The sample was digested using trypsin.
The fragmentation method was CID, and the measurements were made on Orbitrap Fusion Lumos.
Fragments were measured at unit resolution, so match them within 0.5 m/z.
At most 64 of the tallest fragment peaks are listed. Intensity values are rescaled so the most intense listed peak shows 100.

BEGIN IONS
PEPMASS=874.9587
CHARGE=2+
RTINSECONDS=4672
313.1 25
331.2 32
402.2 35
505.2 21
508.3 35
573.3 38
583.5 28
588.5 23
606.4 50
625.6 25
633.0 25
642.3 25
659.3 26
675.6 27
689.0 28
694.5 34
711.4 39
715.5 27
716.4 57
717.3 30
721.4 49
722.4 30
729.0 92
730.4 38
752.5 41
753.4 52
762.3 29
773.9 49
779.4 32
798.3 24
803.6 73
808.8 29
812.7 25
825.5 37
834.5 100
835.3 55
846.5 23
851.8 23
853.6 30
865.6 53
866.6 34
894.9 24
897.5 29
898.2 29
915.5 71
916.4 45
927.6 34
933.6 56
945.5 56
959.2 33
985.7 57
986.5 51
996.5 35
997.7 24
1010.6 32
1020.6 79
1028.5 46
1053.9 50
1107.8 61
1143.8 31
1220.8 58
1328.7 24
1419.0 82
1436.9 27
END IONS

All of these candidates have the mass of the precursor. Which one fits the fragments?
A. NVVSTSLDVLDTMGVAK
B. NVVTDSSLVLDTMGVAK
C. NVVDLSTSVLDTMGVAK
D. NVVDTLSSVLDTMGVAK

Answer: D (NVVDTLSSVLDTMGVAK). Matching b and y ions: 12 for A, 11 for B, 12 for C and 15 for D.

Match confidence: secure, 99%
Fragment assignments:
y5: 505.2
y6: 606.4
y7: 721.4
y8: 834.5
y9: 933.6
y10: 1020.6
y11: 1107.8
y12: 1220.8
y14: 1436.9
b3: 313.1
b6: 642.3
b9: 915.5
b11: 1143.8
b7-H2O: 711.4
b8-H2O: 798.3
b9-H2O: 897.5
b10-H2O: 1010.6
y7 13C: 722.4
b9 13C: 916.4